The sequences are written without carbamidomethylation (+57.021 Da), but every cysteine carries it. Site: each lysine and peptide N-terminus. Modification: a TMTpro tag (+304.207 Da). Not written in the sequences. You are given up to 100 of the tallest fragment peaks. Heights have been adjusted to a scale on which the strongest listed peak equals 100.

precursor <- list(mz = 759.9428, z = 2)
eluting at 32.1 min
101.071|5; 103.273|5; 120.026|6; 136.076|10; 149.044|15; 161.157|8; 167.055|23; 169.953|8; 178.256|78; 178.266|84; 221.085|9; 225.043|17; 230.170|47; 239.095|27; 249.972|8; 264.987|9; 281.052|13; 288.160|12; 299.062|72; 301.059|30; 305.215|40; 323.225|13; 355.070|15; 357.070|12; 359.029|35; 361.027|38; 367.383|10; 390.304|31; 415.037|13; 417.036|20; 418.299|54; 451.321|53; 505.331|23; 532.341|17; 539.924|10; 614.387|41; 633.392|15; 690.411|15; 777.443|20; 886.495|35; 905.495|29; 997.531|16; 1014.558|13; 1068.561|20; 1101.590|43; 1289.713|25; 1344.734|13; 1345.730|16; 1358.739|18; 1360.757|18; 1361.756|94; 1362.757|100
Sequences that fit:
- LSQGSQYK (very strong)
Theoretical neutral mass: 1517.8699 Da | Explained intensity: 33% | Cleavages seen: 7 of 7 | Termini: one end was not made by the enzyme
Peak labels: 451.321 -> y1, 614.387 -> y2, 886.495 -> y5, 1014.558 -> y6, 1101.590 -> y7, 418.299 -> b1, 505.331 -> b2, 633.392 -> b3, 690.411 -> b4, 777.443 -> b5, 905.495 -> b6, 1068.561 -> b7, 997.531 -> y6-NH3, 390.304 -> a1, 101.071 -> imm. Q, 136.076 -> imm. Y, 305.215 -> intact tag

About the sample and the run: The sample analysed here came from Mus musculus. Experimental condition: material: heart. Proteolysis: trypsin. Mass spectrometer Orbitrap Fusion Lumos, fragmentation HCD.